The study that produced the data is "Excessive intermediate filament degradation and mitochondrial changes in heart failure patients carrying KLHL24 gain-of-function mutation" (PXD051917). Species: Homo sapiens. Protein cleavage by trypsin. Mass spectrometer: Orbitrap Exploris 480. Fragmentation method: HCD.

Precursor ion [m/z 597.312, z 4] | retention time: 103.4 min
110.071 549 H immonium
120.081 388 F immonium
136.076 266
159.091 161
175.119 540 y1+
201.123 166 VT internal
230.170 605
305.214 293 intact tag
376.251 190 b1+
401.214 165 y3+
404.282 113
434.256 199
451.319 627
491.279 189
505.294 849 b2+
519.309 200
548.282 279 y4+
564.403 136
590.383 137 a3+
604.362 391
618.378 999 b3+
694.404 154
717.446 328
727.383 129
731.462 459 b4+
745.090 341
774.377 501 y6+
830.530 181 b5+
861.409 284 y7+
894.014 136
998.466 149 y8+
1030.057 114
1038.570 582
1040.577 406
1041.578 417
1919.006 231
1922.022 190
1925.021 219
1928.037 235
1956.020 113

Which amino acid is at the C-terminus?
Arginine (R).

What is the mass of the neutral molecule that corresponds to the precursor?
2385.219 Da, i.e. (m/z − 1.00728) × 4.

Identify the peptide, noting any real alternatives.
(tmtpro)-AELLVTDINDHSPEFPER
Confidence in the match: 99%

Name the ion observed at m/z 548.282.
The ion observed at m/z 548.282 is y4+. It represents the last 4 residues (FPER), charge 1+.

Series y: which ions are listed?
y1, y3, y4, y6, y7 and y8.